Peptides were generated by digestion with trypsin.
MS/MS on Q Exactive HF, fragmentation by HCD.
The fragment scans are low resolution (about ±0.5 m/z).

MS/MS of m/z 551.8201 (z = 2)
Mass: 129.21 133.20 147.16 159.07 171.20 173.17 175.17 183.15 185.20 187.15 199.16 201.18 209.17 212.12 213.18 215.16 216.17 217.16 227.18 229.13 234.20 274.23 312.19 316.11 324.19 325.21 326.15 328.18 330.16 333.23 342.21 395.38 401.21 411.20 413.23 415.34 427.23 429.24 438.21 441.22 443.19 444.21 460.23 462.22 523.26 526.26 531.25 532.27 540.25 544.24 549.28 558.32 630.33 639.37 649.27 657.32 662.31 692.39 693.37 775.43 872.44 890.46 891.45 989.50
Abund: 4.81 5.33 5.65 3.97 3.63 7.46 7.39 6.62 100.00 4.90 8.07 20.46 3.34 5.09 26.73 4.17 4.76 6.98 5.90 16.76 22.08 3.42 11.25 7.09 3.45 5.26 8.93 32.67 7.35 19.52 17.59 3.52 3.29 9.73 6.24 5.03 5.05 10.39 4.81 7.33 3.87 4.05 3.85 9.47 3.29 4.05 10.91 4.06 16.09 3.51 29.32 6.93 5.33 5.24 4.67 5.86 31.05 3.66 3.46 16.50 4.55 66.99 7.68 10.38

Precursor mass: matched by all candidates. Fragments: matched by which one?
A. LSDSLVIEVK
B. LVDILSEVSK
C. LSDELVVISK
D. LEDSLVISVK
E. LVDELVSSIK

Option B. Looking at matched b and y ions, we get 4 for A, 12 for B, 8 for C, 6 for D and 7 for E.

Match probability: 0.99
Explained peaks:
185.20	a2+
890.46	y8+
328.18	b3+
662.31	y6+
549.28	y5+
213.18	b2+
234.20	y2+
333.23	y3+
775.43	y7+
531.25	y5-H2O+
989.50	y9+
462.22	y4+
891.45	y8+ 13C
441.22	b4+
316.11	y3-NH3+
217.16	y2-NH3+
413.23	a4+
147.16	y1+
216.17	y2-H2O+
872.44	y8-H2O+
444.21	y4-H2O+